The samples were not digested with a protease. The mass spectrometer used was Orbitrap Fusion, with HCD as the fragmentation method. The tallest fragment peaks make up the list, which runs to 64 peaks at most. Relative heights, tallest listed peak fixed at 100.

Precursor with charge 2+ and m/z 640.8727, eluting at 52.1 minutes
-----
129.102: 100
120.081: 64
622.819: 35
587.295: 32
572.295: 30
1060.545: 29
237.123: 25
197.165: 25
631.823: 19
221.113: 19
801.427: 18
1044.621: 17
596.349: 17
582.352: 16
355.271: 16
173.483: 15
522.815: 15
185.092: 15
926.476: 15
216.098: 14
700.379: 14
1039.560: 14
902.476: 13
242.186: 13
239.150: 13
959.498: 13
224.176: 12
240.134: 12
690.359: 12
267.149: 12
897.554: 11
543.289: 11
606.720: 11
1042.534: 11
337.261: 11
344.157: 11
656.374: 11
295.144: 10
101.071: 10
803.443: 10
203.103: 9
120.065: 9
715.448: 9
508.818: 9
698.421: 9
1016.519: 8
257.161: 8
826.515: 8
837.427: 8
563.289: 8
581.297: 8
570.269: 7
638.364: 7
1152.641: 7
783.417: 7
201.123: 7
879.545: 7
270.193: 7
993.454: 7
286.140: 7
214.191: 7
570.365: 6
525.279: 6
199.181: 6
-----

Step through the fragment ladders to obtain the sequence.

Precursor m/z 640.8727 at 2+ works out to 1279.731 Da neutral mass.

The y series goes from the C-terminus, and its starting value is water plus a proton (19.018):
y2 237.123: +218.105 = perhaps A + F (order unknown)
y ion 926.476: +689.353 = a stretch of undetermined residues
y ion 1039.560: +113.084 = L/I
y ion 1152.641: +113.081 = L/I
Between the last y ion and the whole peptide (MH+): 128.10 = K

b series from the N-terminal end, starting value H+ (1.007):
b2 242.186: +241.179 = perhaps K + L/I (order unknown)
b3 355.271: +113.085 = L/I
b5 570.365: +215.094 = perhaps N + T, or Q + S (order unknown)
b6 698.421: +128.056 = Q
b7 826.515: +128.094 = K
b8 897.554: +71.039 = A
b9 1044.621: +147.067 = F
From: last b ion; to: whole peptide (MH+ - H2O); difference: 218.11 = perhaps A + F (order unknown)

The steps fix KLL[215.094]QKAF[218.105], where a mass stands for residues that they leave open. Read L as L or I.

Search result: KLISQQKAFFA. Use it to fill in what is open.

- SQ: calculated 215.091, observed 215.094
- FA: calculated 218.106, observed 218.105
Whole peptide: calculated 1279.729 Da, measured 1279.731.

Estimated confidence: 0.99
Peak annotations:
101.071 immonium Q
120.081 immonium F
214.191 a2
224.176 b2-H2O
237.123 y2
242.186 b2
337.261 b3-H2O
344.157 internal SQQ
355.271 b3
522.815 b9²⁺
570.365 b5
596.349 b10²⁺
698.421 b6
826.515 b7
879.545 b8-H2O
897.554 b8
926.476 y8
1039.560 y9
1044.621 b9
1152.641 y10